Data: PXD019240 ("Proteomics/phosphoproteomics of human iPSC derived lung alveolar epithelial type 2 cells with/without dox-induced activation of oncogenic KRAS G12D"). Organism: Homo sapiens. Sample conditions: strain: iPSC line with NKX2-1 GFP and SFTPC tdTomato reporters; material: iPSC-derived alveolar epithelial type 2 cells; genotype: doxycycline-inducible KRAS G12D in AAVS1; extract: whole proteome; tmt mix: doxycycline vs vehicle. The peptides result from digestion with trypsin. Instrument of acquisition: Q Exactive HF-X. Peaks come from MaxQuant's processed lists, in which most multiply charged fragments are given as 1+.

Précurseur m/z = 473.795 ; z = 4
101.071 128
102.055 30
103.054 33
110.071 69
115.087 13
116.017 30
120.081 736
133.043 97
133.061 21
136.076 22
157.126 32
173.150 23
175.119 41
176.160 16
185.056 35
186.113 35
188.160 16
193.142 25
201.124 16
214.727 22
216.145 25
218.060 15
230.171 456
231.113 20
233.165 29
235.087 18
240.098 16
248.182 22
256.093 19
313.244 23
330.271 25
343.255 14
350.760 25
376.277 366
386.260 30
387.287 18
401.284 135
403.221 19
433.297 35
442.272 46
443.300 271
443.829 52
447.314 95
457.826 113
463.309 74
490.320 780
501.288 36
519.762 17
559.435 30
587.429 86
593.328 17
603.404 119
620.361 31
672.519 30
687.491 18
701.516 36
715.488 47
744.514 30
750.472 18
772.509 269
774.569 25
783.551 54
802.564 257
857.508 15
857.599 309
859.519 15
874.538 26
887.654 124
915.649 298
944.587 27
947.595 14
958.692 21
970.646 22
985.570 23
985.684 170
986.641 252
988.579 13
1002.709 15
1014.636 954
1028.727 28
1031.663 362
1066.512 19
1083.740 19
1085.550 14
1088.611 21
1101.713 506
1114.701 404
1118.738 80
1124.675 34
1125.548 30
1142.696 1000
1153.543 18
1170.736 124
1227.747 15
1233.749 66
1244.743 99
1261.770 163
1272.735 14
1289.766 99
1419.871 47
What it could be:
* [TMT6plex]-K[TMT6plex]QGLEQFINK[TMT6plex] (99%)
Theoretical neutral mass: 1891.1500 Da; Intensity explained: 59%; Bond coverage: 9 of 9; From protein: Sorting nexin-3 (SNX3, O60493); Protein positions: 119-128; Taxon: Homo sapiens; Order not fixed by the main ion series: none
Peak assignments:
101.071: Q immonium
102.055: E immonium
120.081: F immonium
230.171: intact tag
376.277: y1
443.300: b4 2+
490.320: y2
559.435: a1
587.429: b1
603.404: y3
687.491: a2
715.488: b2
744.514: a3
750.472: y4
772.509: b3
986.641: a5
1014.636: b5
1114.701: a6
1124.675: b6-H2O
1142.696: b6
1261.770: a7
1272.735: b7-NH3
1289.766: b7